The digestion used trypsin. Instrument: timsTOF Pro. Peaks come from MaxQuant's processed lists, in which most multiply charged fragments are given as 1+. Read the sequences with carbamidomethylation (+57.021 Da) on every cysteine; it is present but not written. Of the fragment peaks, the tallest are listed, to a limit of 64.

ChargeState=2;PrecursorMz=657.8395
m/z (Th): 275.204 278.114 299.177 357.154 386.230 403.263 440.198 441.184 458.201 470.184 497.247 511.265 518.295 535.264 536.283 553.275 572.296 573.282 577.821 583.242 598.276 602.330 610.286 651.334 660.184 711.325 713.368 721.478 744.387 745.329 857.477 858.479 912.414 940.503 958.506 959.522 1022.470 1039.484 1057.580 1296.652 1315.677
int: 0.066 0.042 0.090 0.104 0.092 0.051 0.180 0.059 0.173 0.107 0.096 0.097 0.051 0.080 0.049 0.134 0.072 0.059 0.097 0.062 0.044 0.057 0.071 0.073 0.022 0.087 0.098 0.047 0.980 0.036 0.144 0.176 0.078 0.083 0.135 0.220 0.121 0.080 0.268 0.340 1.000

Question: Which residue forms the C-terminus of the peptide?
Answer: K (lysine).

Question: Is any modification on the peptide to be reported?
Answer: Negative.

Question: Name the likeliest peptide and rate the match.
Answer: CPVTIPEDQKK (secure)

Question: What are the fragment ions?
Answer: 275.204 y2+; 357.154 b3+; 386.230 y3-NH3+; 403.263 y3+; 440.198 b4-H2O+; 458.201 b4+; 470.184 internal PEDQ; 518.295 y4+; 553.275 b5-H2O+; 577.821 y10++; 598.276 internal PEDQK; 744.387 y6+; 857.477 y7+; 912.414 b8+; 940.503 y8-H2O+; 958.506 y8+; 1022.470 b9-H2O+; 1057.580 y9+